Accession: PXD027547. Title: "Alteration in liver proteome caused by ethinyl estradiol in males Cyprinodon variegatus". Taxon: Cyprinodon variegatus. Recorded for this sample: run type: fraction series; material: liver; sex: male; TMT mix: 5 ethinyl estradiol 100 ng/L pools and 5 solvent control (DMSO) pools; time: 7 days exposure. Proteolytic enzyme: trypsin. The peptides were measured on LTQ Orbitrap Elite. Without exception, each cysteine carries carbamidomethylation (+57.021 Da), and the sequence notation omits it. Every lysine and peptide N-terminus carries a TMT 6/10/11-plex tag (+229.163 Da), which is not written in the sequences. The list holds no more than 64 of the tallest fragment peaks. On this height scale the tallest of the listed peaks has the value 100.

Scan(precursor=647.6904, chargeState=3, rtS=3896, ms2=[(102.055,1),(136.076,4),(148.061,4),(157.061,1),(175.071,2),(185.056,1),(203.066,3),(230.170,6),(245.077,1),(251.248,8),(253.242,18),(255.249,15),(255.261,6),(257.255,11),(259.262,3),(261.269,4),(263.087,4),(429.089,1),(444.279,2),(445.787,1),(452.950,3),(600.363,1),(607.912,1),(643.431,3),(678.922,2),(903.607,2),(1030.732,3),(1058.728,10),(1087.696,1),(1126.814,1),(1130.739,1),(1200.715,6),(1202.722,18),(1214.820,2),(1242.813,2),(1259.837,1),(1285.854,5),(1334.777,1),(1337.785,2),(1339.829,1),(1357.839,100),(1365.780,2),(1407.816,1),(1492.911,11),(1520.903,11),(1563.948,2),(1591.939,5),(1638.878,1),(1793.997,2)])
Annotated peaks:
m/z 148.061: y1+ +E
m/z 263.087: y2+ +D
m/z 1058.728: b3+ +KKN
m/z 1242.813: b5+ +PS
m/z 1357.839: b6+ +D
m/z 1520.903: b7+ +Y
m/z 1591.939: b8+ +A
m/z 1793.997: b10+ +SD
m/z 245.077: y2-H2O+
m/z 1339.829: b6-H2O+
m/z 1030.732: a3+
m/z 1214.820: a5+
m/z 1492.911: a7+
m/z 1563.948: a8+
m/z 175.071: int. SD-CO
m/z 185.056: int. SD-H2O
m/z 203.066: int. SD
m/z 102.055: immonium E
m/z 136.076: immonium Y
m/z 230.170: cleaved tag
Possible identities:
  KKNPSDYASDE - 99%
Modified residues: only the fixed ones
Elemental formula: C76[13C]12H140N17[15N]3O28
Monoisotopic mass: 1940.0460 Da
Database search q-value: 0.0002
From protein: Cytochrome b-c1 complex subunit 8 (A0A3Q2ED52)
Position in protein: 72-82